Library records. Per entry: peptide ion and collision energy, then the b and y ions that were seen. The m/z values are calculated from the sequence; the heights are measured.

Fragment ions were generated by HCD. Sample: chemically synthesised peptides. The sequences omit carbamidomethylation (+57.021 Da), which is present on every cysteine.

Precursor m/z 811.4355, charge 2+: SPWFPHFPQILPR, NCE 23
• 371.171 <2222> "b3+"
• 518.240 <4443> "b4+"
• 552.819 <3333> "y9++"
• 626.353 <3333> "y10++"
• 719.393 <4443> "y11++"
• 723.451 <2222> "y6+"
• 899.420 <1111> "b7+"
• 1104.631 <10000> "y9+"

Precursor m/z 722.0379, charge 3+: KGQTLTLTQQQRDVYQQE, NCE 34
• 148.060 <4500> "y1+"
• 186.124 <500> "b2+"
• 276.119 <2500> "y2+"
• 314.182 <1200> "b3+"
• 315.184 <300> "b6++"
• 404.178 <400> "y3+"
• 415.230 <700> "b4+"
• 422.250 <300> "b8++"
• 528.314 <1700> "b5+"
• 629.362 <1801> "b6+"
• 692.389 <700> "b12++"
• 742.446 <2300> "b7+"
• 749.902 <10000> "b13++"
• 799.436 <6001> "b14++"
• 843.493 <800> "b8+"
• 880.968 <3501> "b15++"
• 937.437 <400> "y7+"
• 944.997 <1500> "b16++"

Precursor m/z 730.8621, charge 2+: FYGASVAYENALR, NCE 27
• 175.119 <500> "y1+"
• 288.203 <300> "y2+"
• 311.139 <2300> "b2+"
• 359.240 <200> "y3+"
• 368.160 <4299> "b3+"
• 439.198 <1000> "b4+"
• 473.283 <1000> "y4+"
• 526.230 <500> "b5+"
• 575.796 <100> "y11++"
• 602.326 <1700> "y5+"
• 625.298 <300> "b6+"
• 657.328 <600> "y12++"
• 696.335 <200> "b7+"
• 765.389 <4500> "y6+"
• 836.426 <9600> "y7+"
• 935.495 <3601> "y8+"
• 1022.527 <7002> "y9+"
• 1093.564 <1500> "y10+"
• 1150.585 <10000> "y11+"
• 1313.648 <400> "y12+"

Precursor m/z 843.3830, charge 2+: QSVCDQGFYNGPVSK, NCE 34
• 147.113 <2900> "y1+"
• 216.098 <2800> "b2+"
• 234.145 <7700> "y2+"
• 315.166 <2900> "b3+"
• 430.266 <4600> "y4+"
• 487.287 <10000> "y5+"
• 601.330 <4700> "y6+"
• 764.394 <3201> "y7+"
• 911.462 <1801> "y8+"
• 968.484 <4500> "y9+"
• 1096.542 <600> "y10+"
• 1211.569 <1801> "y11+"
• 1371.600 <2400> "y12+"

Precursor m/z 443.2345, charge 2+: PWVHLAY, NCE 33
• 182.081 <4900> "y1+"
• 253.118 <2400> "y2+"
• 260.637 <2700> "b4++"
• 284.139 <3201> "b2+"
• 317.179 <2200> "b5++"
• 352.698 <1100> "b6++"
• 383.208 <2800> "b3+"
• 503.261 <2000> "y4+"
• 520.267 <10000> "b4+"
• 602.330 <600> "y5+"
• 633.351 <900> "b5+"
• 704.388 <400> "b6+"
• 788.409 <800> "y6+"

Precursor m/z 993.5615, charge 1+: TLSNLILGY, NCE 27
• 215.139 <700> "b2+"
• 239.103 <200> "y2+"
• 302.171 <300> "b3+"
• 352.187 <500> "y3+"
• 416.214 <1801> "b4+"
• 465.271 <500> "y4+"
• 529.298 <10000> "b5+"
• 578.355 <200> "y5+"
• 642.382 <6099> "b6+"
• 755.466 <1801> "b7+"
• 812.488 <600> "b8+"

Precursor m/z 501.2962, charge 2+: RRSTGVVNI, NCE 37
• 132.102 <700> "y1+"
• 246.145 <1400> "y2+"
• 251.148 <100> "b4++"
• 279.659 <800> "b5++"
• 313.210 <200> "b2+"
• 329.193 <1700> "b6++"
• 378.727 <2100> "b7++"
• 400.242 <1200> "b3+"
• 435.749 <2600> "b8++"
• 501.289 <10000> "b4+"
• 558.311 <400> "b5+"
• 657.379 <1400> "b6+"
• 756.448 <600> "b7+"
• 870.490 <300> "b8+"

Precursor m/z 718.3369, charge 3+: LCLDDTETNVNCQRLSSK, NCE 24
• 274.122 <3601> "b2+"
• 387.206 <400> "b3+"
• 502.233 <200> "b4+"
• 653.830 <400> "y11++"
• 768.875 <900> "y13++"
• 826.389 <1300> "y14++"
• 883.902 <4600> "y15++"
• 940.444 <10000> "y16++"
• 992.494 <200> "y8+"
• 1020.460 <1801> "y17++"

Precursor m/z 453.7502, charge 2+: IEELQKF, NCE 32
• 166.086 <10000> "y1+"
• 243.134 <7144> "b2+"
• 294.181 <7856> "y2+"
• 372.177 <3572> "b3+"
• 422.240 <2142> "y3+"
• 535.324 <1786> "y4+"
• 664.366 <4644> "y5+"
• 741.414 <1428> "b6+"
• 793.409 <5713> "y6+"

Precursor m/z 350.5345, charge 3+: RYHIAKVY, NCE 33
• 182.081 <4199> "y1+"
• 229.119 <1500> "b3++"
• 281.150 <900> "y2+"
• 285.661 <900> "b4++"
• 320.172 <3799> "b2+"
• 321.180 <700> "b5++"
• 385.227 <300> "b6++"
• 409.245 <800> "y3+"
• 434.761 <600> "b7++"
• 457.231 <10000> "b3+"
• 480.282 <900> "y4+"
• 570.315 <1500> "b4+"
• 641.352 <2400> "b5+"
• 769.447 <600> "b6+"

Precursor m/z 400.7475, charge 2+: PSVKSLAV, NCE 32
• 118.086 <10000> "y1+"
• 185.092 <6201> "b2+"
• 189.123 <7402> "y2+"
• 250.147 <300> "b5++"
• 284.160 <2800> "b3+"
• 306.689 <1000> "b6++"
• 342.208 <900> "b7++"
• 389.239 <300> "y4+"
• 412.255 <2300> "b4+"
• 499.287 <2200> "b5+"
• 517.334 <4600> "y5+"
• 612.372 <1801> "b6+"
• 616.403 <2400> "y6+"
• 683.409 <3401> "b7+"
• 703.435 <5400> "y7+"

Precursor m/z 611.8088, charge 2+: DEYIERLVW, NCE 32
• 205.097 <6499> "y1+"
• 245.077 <8198> "b2+"
• 304.166 <1000> "y2+"
• 403.688 <1300> "b6++"
• 408.140 <2000> "b3+"
• 521.224 <400> "b4+"
• 573.351 <1899> "y4+"
• 702.393 <8301> "y5+"
• 806.368 <4399> "b6+"
• 815.477 <10000> "y6+"
• 919.452 <5000> "b7+"
• 978.541 <8701> "y7+"
• 1018.520 <6499> "b8+"